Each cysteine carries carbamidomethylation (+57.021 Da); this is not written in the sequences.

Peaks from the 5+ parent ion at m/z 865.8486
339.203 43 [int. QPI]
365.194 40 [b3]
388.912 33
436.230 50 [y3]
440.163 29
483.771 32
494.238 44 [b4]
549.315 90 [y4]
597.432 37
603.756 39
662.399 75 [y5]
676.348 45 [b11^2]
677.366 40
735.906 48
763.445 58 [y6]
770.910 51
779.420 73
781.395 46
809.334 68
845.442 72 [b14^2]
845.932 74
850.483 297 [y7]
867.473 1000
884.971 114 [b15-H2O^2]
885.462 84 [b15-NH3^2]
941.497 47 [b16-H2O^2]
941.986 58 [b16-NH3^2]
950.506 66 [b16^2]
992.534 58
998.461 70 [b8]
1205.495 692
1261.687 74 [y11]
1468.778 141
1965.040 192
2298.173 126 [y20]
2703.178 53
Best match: LNHEINNYKPQPIQPIQQQQQASHTQPSNISTLLFNR (0.90)
PTMs: none | Chemical formula: C189H298N58O59 | Error: -0.8 ppm | Bond coverage: 13 of 36 | Protein: Uncharacterized protein (CAALFM_C702660CA, Q59LZ7) | Residues: 112-148 | Residues whose order the peaks leave open: L1-H3, I5-Y8, K9-Q11, P12-Q14, P15-I16, Q18-Q26, P27-I30, F35-R37

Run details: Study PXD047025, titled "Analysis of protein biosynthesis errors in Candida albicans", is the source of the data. Species sampled: Candida albicans. Digested with trypsin. Instrument for these spectra: Q Exactive.